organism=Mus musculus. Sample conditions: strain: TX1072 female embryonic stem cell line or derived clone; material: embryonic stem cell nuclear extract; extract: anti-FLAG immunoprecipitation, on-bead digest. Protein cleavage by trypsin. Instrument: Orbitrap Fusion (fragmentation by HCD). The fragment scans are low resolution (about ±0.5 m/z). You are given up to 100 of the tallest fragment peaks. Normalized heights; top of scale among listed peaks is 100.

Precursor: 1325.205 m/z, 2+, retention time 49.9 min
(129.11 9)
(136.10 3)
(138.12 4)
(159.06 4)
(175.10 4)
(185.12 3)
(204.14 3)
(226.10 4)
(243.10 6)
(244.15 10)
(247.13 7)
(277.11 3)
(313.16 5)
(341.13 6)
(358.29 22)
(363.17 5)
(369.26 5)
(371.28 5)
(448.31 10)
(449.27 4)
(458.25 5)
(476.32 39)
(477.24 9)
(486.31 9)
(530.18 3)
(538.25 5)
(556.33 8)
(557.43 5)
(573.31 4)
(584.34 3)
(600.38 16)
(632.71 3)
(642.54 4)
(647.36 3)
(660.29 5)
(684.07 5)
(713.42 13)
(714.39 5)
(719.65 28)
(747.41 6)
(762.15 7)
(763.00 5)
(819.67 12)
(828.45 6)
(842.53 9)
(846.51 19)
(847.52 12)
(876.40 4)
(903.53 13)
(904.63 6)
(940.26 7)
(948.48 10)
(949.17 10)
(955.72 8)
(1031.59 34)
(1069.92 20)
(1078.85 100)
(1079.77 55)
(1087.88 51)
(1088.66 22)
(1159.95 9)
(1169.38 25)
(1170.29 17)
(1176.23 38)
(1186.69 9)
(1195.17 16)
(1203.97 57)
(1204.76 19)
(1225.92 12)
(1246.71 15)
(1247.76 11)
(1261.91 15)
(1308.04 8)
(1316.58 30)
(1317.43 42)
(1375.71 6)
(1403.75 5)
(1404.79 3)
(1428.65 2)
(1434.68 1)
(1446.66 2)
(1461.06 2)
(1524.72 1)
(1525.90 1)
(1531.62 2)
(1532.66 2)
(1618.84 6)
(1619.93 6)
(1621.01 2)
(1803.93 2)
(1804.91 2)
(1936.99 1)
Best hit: KALYPSSVGQPFQGAYLEINKNPK - 0.99
Molecular formula: C122H189N31O35 | Calculated monoisotopic mass: 2648.3962 Da | Observed mass: 2648.395 Da | Residues the ladder does not order: K1-A2, P11-Q13, G14-Y16, P23-K24
Peak identities:
y2	244.15
y3	358.29
y4	486.31
y5	600.38
y6	713.42
y7	842.53
y8	955.72
y11	1246.71
y14	1618.84
y16	1803.93
y20^2	1087.88
y21^2	1169.38
y22^2	1225.92
b3	313.16
b4	476.32
b5	573.31
b6	660.29
b7	747.41
b8	846.51
b9	903.53
b10	1031.59
b13	1403.75
b18	1936.99
b22^2	1203.97
y1-H2O	129.11
y2-H2O	226.10
y3-NH3	341.13
y20-H2O^2	1078.85
b4-H2O	458.25
b5-NH3	556.33
b6-H2O	642.54
b8-H2O	828.45
a4	448.31
a13	1375.71
prec-H2O^2	1316.58
Y immonium	136.10
b4 13C	477.24
y6 13C	714.39
b8 13C	847.52
b9 13C	904.63
y11 13C	1247.76
b13 13C	1404.79
y14 13C	1619.93
y16 13C	1804.91